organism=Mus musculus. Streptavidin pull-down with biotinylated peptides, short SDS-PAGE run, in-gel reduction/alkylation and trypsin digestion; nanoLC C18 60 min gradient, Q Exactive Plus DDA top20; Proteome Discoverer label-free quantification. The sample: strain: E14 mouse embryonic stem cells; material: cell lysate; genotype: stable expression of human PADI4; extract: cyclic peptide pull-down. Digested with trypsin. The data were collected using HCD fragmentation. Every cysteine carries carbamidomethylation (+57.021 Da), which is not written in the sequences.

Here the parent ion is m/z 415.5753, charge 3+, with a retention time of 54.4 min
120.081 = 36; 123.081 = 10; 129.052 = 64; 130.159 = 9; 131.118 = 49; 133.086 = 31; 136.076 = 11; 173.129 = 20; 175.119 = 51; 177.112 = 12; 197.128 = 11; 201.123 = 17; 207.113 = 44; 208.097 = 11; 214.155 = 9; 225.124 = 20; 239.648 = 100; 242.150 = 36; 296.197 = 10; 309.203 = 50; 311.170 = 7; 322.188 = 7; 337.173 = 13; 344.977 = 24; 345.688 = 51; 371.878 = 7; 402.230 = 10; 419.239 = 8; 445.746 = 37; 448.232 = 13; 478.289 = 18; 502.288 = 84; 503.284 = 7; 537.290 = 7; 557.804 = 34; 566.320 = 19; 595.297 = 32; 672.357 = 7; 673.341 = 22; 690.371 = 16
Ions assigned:
239.648: y3²⁺
502.288: y8²⁺
175.119: y1
345.688: y5²⁺
445.746: y7²⁺
120.081: immonium F
242.150: b2
557.804: y9-NH3²⁺
673.341: y5-NH3
173.129: internal LS-CO
225.124: b2-NH3
566.320: y9²⁺
478.289: y3
201.123: internal LS
690.371: y5
337.173: y5-NH3²⁺
402.230: y6²⁺
214.155: a2
672.357: y5-H2O
Leading candidate: LQLSLPDFRR (confident, 99%)
Mods: none | Theoretical neutral mass: 1243.7037 Da | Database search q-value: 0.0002 | Source protein: Pescadillo homolog (Pes1, Q9EQ61) | Organism: Mus musculus | Measured neutral mass: 1243.704 Da